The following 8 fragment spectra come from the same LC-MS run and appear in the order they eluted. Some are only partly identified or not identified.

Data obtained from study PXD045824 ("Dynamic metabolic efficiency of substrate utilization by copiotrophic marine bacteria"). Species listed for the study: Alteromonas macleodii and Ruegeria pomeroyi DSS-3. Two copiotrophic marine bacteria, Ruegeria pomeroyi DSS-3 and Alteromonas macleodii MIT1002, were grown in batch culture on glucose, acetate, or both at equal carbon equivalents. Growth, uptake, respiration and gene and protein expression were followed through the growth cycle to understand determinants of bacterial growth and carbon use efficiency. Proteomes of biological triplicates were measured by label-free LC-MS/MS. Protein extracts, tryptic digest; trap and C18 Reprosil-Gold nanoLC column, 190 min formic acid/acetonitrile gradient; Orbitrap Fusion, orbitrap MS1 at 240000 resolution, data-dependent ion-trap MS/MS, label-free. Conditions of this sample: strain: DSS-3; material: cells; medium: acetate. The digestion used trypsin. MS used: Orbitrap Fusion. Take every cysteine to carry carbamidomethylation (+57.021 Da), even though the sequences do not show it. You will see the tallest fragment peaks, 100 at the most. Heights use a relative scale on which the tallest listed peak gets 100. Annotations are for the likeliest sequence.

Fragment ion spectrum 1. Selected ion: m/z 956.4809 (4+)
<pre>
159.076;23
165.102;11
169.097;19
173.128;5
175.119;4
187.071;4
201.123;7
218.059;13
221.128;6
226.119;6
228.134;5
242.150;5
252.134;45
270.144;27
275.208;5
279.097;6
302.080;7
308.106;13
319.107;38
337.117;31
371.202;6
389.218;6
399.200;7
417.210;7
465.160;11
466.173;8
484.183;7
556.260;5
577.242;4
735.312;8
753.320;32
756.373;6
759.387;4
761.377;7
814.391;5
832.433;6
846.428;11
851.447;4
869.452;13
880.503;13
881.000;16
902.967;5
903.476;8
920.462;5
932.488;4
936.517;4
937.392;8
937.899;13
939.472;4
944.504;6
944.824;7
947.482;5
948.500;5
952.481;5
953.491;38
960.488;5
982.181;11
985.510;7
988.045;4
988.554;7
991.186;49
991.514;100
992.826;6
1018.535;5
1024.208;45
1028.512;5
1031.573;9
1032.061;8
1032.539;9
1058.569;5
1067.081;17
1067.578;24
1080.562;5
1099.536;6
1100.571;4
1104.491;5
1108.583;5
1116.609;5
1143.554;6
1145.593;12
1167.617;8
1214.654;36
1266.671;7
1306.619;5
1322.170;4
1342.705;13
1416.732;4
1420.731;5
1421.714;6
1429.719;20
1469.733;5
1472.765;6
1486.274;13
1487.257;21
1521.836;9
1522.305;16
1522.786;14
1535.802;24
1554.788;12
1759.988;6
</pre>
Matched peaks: 991.514 b27+++ M+1, 991.186 b27+++, 1024.208 b28+++, 252.134 internal PAT-H2O, 953.491 b26+++, 319.107 y3-H2O, 1214.654 b11, 753.320 y7, 337.117 y3, 270.144 internal PAT, 1535.802 b28++, 159.076 y2-H2O, 1429.719 b26++, 1342.705 b12, 1486.274 b27++, 1554.788 b14, 1145.593 b20++, 846.428 b15++, 903.476 b16++ M+1, 466.173 y4-H2O, 735.312 y7-H2O, 484.183 y4, 417.210 internal PATF, 960.488 b17++, 228.134 b2, 947.482 y9-H2O, 952.481 y18++, 902.967 b16++, 1420.731 b26-H2O++, 577.242 internal PATFC
Putative peptide: LNTVLARPYADQPDHIDLTRPPSASEIVPATFCGT
ID confidence: fairly high, 90%

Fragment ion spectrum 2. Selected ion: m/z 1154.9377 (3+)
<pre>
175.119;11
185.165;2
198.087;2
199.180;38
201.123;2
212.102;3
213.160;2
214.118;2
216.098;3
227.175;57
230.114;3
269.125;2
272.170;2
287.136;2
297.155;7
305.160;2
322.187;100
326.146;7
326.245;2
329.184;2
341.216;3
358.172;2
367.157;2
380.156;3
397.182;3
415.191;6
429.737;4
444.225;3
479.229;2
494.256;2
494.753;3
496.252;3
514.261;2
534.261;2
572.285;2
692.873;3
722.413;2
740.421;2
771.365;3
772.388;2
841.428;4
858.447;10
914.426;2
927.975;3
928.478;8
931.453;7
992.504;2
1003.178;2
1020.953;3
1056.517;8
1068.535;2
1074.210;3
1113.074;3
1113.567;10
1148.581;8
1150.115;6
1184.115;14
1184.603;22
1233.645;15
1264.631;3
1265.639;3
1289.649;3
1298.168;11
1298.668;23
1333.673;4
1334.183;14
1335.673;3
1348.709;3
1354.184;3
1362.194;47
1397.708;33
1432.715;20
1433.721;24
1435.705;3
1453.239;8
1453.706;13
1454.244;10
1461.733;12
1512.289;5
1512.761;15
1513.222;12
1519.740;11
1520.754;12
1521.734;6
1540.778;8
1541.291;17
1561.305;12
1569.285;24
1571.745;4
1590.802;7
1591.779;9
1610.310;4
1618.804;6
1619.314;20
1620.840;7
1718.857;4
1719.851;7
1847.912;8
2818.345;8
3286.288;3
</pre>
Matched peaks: 322.187 y2, 227.175 b2, 1362.194 y26++, 199.180 a2, 1397.708 y27++, 1569.285 y31++, 1298.668 y24++ M+1, 1619.314 y32++ M+1, 1541.291 y30++ M+1, 1233.645 y23++, 1184.115 y22++, 1461.733 y28++, 1298.168 y24++, 175.119 y1, 858.447 y7, 1540.778 y30++, 1453.239 y28-NH3++, 1148.581 y21++, 1056.517 y19++, 1618.804 y32++, 1512.289 y29++, 429.737 y7++, 1333.673 y25++, 1610.310 y32-NH3++, 841.428 y7-NH3, 1289.649 y24-NH3++, 494.753 y8++ M+1, 1113.074 y20++, 216.098 internal GGT, 212.102 internal TQ-H2O, 927.975 y17++, 230.114 internal TQ, 494.256 y8++, 198.087 internal GGT-H2O, 185.165 internal LV-CO, 992.504 y18++, 213.160 internal LV, 214.118 internal VGG, 740.421 b8, 269.125 internal GTQ-H2O, 722.413 b8-H2O, 358.172 internal GTQA, 201.123 internal VT, 534.261 y4, 305.160 y2-NH3, 326.245 b3, 287.136 internal GTQ
Putative peptide: LLVGGTQAGAEVAALQEQASNAPVTVEPARPDFR
ID confidence: high, 99%

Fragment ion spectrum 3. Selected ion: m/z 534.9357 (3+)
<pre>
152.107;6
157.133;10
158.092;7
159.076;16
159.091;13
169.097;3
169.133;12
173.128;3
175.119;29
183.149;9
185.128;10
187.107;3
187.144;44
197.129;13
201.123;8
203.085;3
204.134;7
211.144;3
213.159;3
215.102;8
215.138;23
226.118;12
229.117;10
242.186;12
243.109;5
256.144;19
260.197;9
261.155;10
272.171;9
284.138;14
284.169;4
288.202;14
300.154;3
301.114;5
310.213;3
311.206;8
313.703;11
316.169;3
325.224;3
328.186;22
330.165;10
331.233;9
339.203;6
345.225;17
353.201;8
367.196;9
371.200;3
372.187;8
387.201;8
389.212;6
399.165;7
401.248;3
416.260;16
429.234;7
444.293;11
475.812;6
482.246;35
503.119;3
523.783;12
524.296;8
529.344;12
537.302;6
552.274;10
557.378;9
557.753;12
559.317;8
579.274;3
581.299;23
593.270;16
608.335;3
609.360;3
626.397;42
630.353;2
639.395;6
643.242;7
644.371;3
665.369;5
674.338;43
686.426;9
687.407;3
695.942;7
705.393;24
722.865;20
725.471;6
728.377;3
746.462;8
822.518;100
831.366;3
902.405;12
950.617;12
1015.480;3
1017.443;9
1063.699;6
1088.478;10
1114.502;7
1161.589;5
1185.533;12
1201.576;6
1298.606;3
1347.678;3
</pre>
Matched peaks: 674.338 y11++, 482.246 y12+++, 581.299 y10++, 722.865 y12++, 159.076 b2, 159.091 Imm-W, 242.186 y2-H2O, 523.783 y9++, 260.197 y2, 331.233 y3, 1161.589 y10, 1347.678 y11
Putative peptide: SAPWDMDRIAEALK
ID confidence: fairly high, 90%
Apparently also in the isolation window: LTLDVLKPVPLAGIR (3+, m/z 535.67): 175.119 y1, 215.138 b2, 288.202 y2, 345.225 y3, 416.260 y4, 529.344 y5, 626.397 y6, 822.518 y8, 950.617 y9, 1063.699 y10

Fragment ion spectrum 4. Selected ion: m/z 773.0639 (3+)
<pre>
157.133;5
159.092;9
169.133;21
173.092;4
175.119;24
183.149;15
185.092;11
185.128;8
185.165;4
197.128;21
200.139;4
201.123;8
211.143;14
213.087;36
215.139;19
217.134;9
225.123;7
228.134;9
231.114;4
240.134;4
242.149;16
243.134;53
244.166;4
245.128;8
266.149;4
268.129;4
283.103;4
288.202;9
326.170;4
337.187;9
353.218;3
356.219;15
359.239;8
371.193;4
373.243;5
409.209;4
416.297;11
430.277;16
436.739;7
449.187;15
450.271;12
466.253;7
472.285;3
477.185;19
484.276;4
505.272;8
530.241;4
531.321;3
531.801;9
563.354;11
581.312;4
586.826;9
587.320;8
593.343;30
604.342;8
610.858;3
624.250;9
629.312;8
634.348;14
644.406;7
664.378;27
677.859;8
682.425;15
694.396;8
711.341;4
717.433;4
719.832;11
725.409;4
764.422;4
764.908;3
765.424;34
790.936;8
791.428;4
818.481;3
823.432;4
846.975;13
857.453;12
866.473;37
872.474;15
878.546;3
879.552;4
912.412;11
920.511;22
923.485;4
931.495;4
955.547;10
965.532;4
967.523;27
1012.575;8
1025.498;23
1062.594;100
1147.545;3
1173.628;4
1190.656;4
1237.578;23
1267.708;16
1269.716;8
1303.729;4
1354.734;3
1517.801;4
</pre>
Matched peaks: 1062.594 y10-H2O, 866.473 y8, 765.424 y7, 593.343 y5, 664.378 y6, 967.523 y9, 175.119 y1, 1237.578 b12, 1025.498 b10, 430.277 y4, 183.149 a2, 211.143 b2, 450.271 b5, 563.354 b6, 288.202 y2, 337.187 internal PPAA, 531.801 y10-H2O++, 359.239 y3, 694.396 b7, 629.312 internal PDLTTT, 266.149 internal PPA, 823.432 b8, 240.134 internal PAA, 581.312 internal PPAALM, 326.170 internal PDL, 353.218 internal PAAL
Putative peptide: IPPAALMESDPDLTTTAYAAIR
ID confidence: high, 99%
Apparently also in the isolation window: IELQPFTLVGATTR (2+, m/z 773.43): 243.134 b2, 356.219 b3, 484.276 b4, 505.272 y5, 604.342 y6, 1190.656 y11, 1303.729 y12

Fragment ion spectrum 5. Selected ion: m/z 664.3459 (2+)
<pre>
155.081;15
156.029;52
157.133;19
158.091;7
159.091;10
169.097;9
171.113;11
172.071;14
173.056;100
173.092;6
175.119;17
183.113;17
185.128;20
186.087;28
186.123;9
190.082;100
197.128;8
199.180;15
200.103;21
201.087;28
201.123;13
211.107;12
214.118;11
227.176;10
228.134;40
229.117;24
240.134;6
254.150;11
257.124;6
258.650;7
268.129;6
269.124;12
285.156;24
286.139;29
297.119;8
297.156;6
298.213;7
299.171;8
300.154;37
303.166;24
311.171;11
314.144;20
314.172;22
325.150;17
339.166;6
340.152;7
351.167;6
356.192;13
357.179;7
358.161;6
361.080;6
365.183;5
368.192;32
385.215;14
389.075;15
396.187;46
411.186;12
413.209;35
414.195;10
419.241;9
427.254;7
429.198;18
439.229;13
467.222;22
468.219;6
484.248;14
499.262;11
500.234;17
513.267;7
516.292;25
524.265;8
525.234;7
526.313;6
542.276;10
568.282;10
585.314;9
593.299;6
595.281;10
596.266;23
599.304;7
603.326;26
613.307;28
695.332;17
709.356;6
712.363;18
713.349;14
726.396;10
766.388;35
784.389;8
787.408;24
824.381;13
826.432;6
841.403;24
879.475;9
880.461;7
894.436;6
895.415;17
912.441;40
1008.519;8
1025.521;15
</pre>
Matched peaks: 173.056 y2-NH3, 190.082 y2, 396.187 b5-NH3, 912.441 b10, 300.154 internal VAE, 413.209 b5, 286.139 y3-NH3, 841.403 b9, 303.166 y3, 596.266 b7-NH3, 314.172 internal EAL, 467.222 b6-NH3, 200.103 b3, 314.144 b4, 712.363 b8, 429.198 internal AEVE, 895.415 b10-NH3, 695.332 b8-NH3, 1025.521 b11, 385.215 a5, 484.248 b6, 172.071 y2-H2O, 824.381 b9-NH3, 414.195 internal NVAE, 595.281 b7-H2O, 297.119 b4-NH3, 599.304 y6-NH3, 427.254 internal EALL, 298.213 internal ALL, 340.152 internal EVE-H2O, 894.436 b10-H2O, 358.161 internal EVE, 826.432 y8-H2O, 257.124 internal AAN
Putative peptide: GAANVAEVEALLNG
ID confidence: high, 99%
Apparently also in the isolation window: GLNAQWTDGGLLYSPPFR (3+, m/z 664.67): 171.113 b2, 175.119 y1, 285.156 b3, 356.192 b4, 419.241 y3, 516.292 y4, 603.326 y5, 766.388 y6, 879.475 y7

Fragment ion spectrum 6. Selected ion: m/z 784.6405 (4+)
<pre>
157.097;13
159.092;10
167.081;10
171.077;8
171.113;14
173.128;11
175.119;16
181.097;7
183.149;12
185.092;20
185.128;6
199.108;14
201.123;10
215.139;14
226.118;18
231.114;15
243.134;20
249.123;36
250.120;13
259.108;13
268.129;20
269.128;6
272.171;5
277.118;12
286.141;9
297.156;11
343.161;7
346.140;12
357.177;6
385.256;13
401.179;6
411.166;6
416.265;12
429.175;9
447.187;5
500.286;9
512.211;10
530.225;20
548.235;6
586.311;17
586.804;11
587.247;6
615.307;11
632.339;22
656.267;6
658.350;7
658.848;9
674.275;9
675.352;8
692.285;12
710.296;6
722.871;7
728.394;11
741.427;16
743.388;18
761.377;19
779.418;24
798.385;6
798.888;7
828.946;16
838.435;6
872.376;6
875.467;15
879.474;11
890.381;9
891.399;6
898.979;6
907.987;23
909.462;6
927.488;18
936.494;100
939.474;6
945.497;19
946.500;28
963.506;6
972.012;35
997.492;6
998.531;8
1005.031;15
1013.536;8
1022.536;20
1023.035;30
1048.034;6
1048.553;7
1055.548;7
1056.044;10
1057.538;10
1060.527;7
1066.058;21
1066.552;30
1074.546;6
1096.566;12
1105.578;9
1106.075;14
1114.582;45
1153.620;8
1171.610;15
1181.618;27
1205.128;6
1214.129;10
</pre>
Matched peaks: 936.494 y17++, 1114.582 y21++, 249.123 a2, 972.012 y18++, 1066.552 y20++ M+1, 1023.035 y19++ M+1, 779.418 y13++, 907.987 y16++, 632.339 y5, 1066.058 y20++, 1022.536 y19++, 268.129 internal SPT-H2O, 185.092 internal SP, 945.497 y8, 761.377 y6, 743.388 y21+++, 927.488 y8-H2O, 175.119 y1, 828.946 y14++, 171.113 internal PT-CO, 1106.075 y21-NH3++, 199.108 internal PT, 259.108 b2-H2O, 157.097 internal SP-CO, 416.265 y3, 277.118 b2, 346.140 b3-H2O, 692.285 b7-H2O, 615.307 y5-NH3, 173.128 internal TV-CO, 879.474 y15++, 201.123 internal TV, 167.081 internal SP-H2O, 1057.538 y20-NH3++, 1105.578 y21-H2O++, 286.141 internal SPT, 890.381 b9-H2O, 658.848 y11++ M+1, 1013.536 y19-H2O++, 1060.527 y9, 181.097 internal PT-H2O, 658.350 y11++, 722.871 y12++, 343.161 internal TGSP, 898.979 y16-H2O++, 963.506 y18-NH3++, 1205.128 y23-NH3++, 185.128 internal AI, 838.435 y24+++, 710.296 b7, 357.177 internal PSTA, 548.235 b5-H2O, 447.187 b4-H2O
Putative peptide: EFSTTGSPTPSTAGGTVLERVDAIESELQR
ID confidence: high, 99%
Apparently also in the isolation window: LETPDGRLDLAPQAFLDDLPR (3+, m/z 784.74): 243.134 b2, 272.171 y2, 385.256 y3, 728.394 y6, 875.467 y7, 946.500 y8, 997.492 b9, 1171.610 y10, 1181.618 b11

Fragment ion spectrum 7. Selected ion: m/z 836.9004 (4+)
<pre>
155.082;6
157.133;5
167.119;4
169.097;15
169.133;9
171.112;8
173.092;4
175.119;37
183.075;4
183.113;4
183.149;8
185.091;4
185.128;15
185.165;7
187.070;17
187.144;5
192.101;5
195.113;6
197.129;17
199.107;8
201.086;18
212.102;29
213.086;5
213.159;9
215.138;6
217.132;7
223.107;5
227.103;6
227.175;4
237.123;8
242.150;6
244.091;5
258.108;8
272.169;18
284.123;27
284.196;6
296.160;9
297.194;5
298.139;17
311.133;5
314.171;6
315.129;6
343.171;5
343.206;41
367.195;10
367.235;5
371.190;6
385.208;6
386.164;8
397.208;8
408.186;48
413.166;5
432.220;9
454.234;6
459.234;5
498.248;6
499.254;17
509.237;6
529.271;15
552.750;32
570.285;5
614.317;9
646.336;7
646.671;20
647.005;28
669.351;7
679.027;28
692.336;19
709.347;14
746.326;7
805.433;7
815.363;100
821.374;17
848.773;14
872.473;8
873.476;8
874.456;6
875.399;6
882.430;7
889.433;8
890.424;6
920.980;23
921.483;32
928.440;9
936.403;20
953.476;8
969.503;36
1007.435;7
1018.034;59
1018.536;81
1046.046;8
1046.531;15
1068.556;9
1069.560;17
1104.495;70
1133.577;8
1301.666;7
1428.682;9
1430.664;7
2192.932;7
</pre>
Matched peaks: 1104.495 y10, 343.206 y3, 175.119 y1, 552.750 y10++, 284.123 internal PEG, 936.403 y8, 692.336 y6, 272.169 y2, 821.374 y7, 529.271 y5, 1428.682 y13, 397.208 internal PEGL, 237.123 a2, 1007.435 y9, 413.166 internal PADE
Putative peptide: YTPSTTFETFPFPEGLTPNIPADEYADAPR
ID confidence: fairly high, 90%
Apparently also in the isolation window: AGEGAIAVLPAEGATPPPIGTEVIQELDWERR (4+, m/z 836.44): 258.108 b3, 315.129 b4, 386.164 b5, 499.254 b6, 570.285 b7, 646.336 y4, 669.351 b8, 874.456 y6

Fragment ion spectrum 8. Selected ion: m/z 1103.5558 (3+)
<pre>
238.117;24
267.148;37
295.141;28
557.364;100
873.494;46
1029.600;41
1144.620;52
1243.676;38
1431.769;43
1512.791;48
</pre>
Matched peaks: 557.364 y5, 1144.620 y11, 873.494 y8, 1431.769 y14, 1029.600 y10, 1243.676 y12, 267.148 a2, 295.141 b2
Putative peptide: FFVDTAEIDAIAELNDLGMVDGVTTNPSLIK
ID confidence: low, 60%